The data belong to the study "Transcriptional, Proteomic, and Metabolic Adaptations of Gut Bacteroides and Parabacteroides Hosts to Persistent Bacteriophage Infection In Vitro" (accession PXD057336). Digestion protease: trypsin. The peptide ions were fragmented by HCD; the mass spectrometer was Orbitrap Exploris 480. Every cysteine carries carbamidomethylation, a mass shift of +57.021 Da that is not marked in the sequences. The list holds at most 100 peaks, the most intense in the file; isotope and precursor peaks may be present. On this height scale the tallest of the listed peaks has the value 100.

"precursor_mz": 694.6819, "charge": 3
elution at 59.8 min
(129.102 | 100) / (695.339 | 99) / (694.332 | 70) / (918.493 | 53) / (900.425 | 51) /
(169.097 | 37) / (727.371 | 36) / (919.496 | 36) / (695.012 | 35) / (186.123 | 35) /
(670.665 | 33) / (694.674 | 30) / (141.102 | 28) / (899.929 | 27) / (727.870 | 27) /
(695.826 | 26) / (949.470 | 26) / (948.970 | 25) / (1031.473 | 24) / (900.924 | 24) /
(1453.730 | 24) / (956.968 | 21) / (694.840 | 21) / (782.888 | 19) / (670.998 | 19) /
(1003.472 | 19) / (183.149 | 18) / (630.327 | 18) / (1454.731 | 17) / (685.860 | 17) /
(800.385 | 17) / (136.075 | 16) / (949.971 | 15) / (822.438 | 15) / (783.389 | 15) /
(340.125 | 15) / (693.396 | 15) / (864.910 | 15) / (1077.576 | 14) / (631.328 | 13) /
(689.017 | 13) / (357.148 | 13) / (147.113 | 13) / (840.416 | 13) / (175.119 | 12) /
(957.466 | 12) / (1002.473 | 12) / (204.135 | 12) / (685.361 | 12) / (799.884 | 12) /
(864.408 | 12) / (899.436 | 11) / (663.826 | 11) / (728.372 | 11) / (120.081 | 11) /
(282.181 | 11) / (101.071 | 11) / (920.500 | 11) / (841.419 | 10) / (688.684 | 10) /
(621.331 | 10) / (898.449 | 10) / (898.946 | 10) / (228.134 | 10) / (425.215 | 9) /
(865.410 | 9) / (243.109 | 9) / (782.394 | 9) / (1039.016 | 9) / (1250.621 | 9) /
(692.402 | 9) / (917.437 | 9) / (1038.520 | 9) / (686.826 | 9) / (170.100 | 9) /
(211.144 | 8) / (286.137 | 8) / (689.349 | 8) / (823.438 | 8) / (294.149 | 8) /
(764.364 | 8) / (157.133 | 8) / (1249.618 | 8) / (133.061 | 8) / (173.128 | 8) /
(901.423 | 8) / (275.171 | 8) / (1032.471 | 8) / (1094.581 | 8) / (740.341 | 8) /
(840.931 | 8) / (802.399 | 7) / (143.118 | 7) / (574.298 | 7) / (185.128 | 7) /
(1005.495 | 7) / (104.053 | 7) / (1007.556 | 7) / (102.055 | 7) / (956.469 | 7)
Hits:
1) GKTDVQPDFSGKEYLLER, probability 90%
Formula: C92H144N24O31; Error: -9.1 ppm; Matched intensity: 28%; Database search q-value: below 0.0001; From protein: Thiamine-monophosphate kinase (thiL, A0A412XRZ4); Residues: 189-206; Protein's organism: Bacteroides intestinalis; Order not shown by the fragments: G1-K2, V5-Q6, P7-D8, G11-K12, E13-E17
Assigned peaks: 175.119 is y1 | 822.438 is y6 | 1007.556 is y8 | 1094.581 is y9 | 621.331 is y10^2+ | 1453.730 is y12 | 727.371 is y12^2+ | 840.931 is y14^2+ | 898.449 is y15^2+ | 948.970 is y16^2+ | 186.123 is b2 | 782.394 is y13-18^2+ | 782.888 is y13-17^2+ | 169.097 is b2-17 | 686.826 is b13-17^2+ | 688.684 is parent-18^3+ | 101.071 is Imm-Q | 102.055 is Imm-E | 120.081 is Imm-F | 136.075 is Imm-Y | 170.100 is b2-17 M+1 | 689.017 is parent-18^3+ M+1 | 689.349 is parent-18^3+ M+2 | 727.870 is y12^2+ M+1 | 728.372 is y12^2+ M+2 | 783.389 is y13-17^2+ M+1 | 823.438 is y6 M+1 | 898.946 is y15^2+ M+1 | 949.470 is y16^2+ M+1 | 949.971 is y16^2+ M+2 | 1454.731 is y12 M+1